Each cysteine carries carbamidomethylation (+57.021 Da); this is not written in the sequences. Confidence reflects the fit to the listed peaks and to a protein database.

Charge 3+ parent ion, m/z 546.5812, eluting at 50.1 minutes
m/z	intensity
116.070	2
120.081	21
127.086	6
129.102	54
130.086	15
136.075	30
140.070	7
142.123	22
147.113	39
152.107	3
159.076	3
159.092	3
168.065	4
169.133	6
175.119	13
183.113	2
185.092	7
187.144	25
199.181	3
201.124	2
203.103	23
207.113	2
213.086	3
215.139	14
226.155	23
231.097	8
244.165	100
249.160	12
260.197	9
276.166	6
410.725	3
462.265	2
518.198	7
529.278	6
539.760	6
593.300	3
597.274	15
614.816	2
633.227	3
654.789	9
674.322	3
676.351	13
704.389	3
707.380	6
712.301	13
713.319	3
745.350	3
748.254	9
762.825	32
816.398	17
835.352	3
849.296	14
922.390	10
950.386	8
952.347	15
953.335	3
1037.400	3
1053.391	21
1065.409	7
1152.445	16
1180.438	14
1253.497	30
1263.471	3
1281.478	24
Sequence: ITDDDRMDFGPMPK (high)
Formula: C69H108N18O24S2
Monoisotopic mass: 1636.7225 Da
Matched intensity: 49%
Cleavages seen: 9 of 13
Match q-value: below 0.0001
Protein: DUF4773 domain-containing protein (DPMN_181113, A0A9D4DBQ6)
Residues: 230-243
Protein's organism: Dreissena polymorpha
Order not shown by the fragments: R6-D8, G10-M12
Labelled peaks:
y(1) 147.11
y(2) 244.17
y(5) 529.28
y(6) 676.35
y(9)++ 539.76
y(10)++ 597.27
y(11)++ 654.79
y(12)++ 712.30
y(13)++ 762.83
b(2) 215.14
y(1)-H2O 129.10
y(1)-NH3 130.09
y(2)-H2O 226.16
a(2) 187.14
int DDRM 518.20
immonium F 120.08

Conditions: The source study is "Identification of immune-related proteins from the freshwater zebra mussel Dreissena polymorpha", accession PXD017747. Sample source (organism): Dreissena polymorpha. Enzyme used for proteolysis: trypsin. Instrument | Q Exactive HF.